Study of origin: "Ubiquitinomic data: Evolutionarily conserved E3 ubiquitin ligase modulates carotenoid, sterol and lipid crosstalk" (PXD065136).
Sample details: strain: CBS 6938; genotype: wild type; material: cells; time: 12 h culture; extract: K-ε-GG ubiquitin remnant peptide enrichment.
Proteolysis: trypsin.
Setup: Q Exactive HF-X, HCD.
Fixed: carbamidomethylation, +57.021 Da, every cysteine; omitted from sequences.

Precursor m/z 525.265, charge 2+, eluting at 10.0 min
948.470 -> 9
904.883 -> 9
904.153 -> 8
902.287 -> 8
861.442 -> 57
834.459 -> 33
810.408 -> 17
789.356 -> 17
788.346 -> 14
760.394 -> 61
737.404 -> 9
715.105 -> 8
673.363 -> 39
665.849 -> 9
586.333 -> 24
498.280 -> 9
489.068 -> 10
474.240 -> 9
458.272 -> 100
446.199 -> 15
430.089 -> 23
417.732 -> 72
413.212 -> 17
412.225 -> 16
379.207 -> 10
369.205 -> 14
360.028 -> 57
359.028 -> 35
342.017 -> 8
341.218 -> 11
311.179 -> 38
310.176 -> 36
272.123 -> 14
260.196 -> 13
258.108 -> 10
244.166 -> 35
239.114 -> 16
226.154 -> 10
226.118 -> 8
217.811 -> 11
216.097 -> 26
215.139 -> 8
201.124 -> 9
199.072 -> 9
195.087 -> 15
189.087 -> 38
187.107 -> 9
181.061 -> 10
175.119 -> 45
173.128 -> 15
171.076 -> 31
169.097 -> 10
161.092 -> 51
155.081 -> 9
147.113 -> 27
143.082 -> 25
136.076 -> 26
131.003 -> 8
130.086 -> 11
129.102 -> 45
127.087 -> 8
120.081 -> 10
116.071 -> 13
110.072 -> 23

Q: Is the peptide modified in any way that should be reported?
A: No.

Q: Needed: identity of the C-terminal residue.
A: Arginine (R).

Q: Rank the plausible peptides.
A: {"TSTSSQPSVR": "almost certain"}

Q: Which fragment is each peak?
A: 161.092: a2+, 171.076: b2-H2O+, 175.119: y1+, 189.087: b2+, 272.123: b3-H2O+, 458.272: y4+, 586.333: y5+, 673.363: y6+, 760.394: y7+, 861.442: y8+, 948.470: y9+